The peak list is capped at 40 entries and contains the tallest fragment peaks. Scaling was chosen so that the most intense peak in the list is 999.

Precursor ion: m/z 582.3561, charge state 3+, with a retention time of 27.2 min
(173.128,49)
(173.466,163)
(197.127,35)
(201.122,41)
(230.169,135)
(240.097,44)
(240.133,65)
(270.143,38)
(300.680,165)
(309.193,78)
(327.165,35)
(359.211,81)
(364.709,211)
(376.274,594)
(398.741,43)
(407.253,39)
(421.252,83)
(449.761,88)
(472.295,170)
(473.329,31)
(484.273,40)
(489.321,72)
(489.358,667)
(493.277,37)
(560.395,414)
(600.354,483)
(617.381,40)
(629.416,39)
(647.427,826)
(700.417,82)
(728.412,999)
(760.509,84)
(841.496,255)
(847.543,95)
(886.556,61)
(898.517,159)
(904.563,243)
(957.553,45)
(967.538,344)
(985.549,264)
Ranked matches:
  [+229.1629]-ELQQIGSLSALK[+229.1629]: 0.99
Calculated mass: 1744.0500 Da; Error: -2.0 ppm; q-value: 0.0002
Fragment ions: 173.128 -> internal-SL-CO, 201.122 -> internal-SL, 230.169 -> cleaved tag, 359.211 -> b1, 376.274 -> y1, 472.295 -> b2, 489.358 -> y2, 560.395 -> y3, 600.354 -> b3, 629.416 -> y4-H2O, 647.427 -> y4, 700.417 -> a4, 728.412 -> b4, 760.509 -> y5, 841.496 -> b5, 847.543 -> y6, 886.556 -> y7-H2O, 898.517 -> b6, 904.563 -> y7, 957.553 -> a7, 967.538 -> b7-H2O, 985.549 -> b7

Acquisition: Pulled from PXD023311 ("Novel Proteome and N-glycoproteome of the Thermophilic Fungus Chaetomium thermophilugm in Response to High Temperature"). The sample under study is from Thermochaetoides thermophila. Experimental condition: strain: CGMCC 3.17990; material: mycelium; medium: CCM medium; time: 3 days growth; temperature: 30, 50 and 55 °C mixed in one TMT set; fraction: 14. Protease used: trypsin. The peptide ions were fragmented by HCD; the mass spectrometer was Q Exactive Plus.